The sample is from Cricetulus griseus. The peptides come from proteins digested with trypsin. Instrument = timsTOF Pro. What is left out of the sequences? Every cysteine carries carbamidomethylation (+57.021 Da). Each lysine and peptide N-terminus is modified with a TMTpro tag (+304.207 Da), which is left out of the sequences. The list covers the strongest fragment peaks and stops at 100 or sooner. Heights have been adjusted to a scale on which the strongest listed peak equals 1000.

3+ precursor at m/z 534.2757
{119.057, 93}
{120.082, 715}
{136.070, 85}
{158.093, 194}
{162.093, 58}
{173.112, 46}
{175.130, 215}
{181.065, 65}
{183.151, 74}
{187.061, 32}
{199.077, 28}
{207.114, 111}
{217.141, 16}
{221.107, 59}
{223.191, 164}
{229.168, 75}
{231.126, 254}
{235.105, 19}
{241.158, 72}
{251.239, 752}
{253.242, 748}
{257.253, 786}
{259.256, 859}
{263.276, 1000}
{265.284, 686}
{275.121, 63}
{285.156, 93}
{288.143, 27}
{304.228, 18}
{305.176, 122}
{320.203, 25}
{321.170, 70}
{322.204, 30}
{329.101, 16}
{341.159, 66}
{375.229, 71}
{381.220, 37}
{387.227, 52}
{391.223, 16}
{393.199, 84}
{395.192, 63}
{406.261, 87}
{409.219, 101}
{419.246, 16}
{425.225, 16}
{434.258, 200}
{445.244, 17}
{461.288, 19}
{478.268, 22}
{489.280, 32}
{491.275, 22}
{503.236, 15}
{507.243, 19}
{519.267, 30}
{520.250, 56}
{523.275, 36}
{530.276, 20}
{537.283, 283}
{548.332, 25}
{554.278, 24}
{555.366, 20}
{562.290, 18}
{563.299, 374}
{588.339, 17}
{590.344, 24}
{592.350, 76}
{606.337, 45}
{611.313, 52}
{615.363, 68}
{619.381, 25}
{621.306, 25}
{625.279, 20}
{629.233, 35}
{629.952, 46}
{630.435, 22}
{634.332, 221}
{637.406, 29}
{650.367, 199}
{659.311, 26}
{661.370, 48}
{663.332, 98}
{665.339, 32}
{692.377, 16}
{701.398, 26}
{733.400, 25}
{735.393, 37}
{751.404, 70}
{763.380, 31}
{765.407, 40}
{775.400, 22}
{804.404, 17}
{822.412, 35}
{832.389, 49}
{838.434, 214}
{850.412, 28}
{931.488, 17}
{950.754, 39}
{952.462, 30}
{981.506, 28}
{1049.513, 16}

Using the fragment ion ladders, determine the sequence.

Precursor m/z = 534.2757, charge = 3+, neutral mass = 1599.805 Da.

y ladder as read from the C-terminus, with water plus a proton (19.018) as the base:
y 409.219: +390.201 = an unassigned stretch
y 537.283: +128.064 = Q
y 650.367: +113.084 = L/I
y 751.404: +101.037 = T
y 838.434: +87.030 = S
The gap from the last y ion to the whole peptide (MH+) is 762.38, which corresponds to an unassigned stretch

b series, read from the N-terminus, starting from a proton (1.007):
b1 434.258: +433.251 = E with the terminal +304.21
b2 563.299: +129.041 = E
b3 634.332: +71.033 = A
b4 763.380: +129.048 = E
b5 850.412: +87.032 = S

Reading, N- to C-terminus: EEAESTLQ[390.201] (unresolved stretches are given as masses). Leu and Ile weigh the same, so both are written L.

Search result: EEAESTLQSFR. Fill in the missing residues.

SFR weighs 390.202, for the gap of 390.201.
Peptide mass: 1599.807 Da (calculated).

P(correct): 99%
Matched peaks: 120.08 is Imm-F, 158.09 is y1-NH3, 406.26 is a1, 409.22 is y3, 434.26 is b1, 519.27 is y4-H2O, 520.25 is y4-NH3, 537.28 is y4, 563.30 is b2, 606.34 is a3, 634.33 is b3, 650.37 is y5, 733.40 is y6-H2O, 751.40 is y6, 763.38 is b4, 822.41 is a5, 832.39 is b5-H2O, 838.43 is y7, 850.41 is b5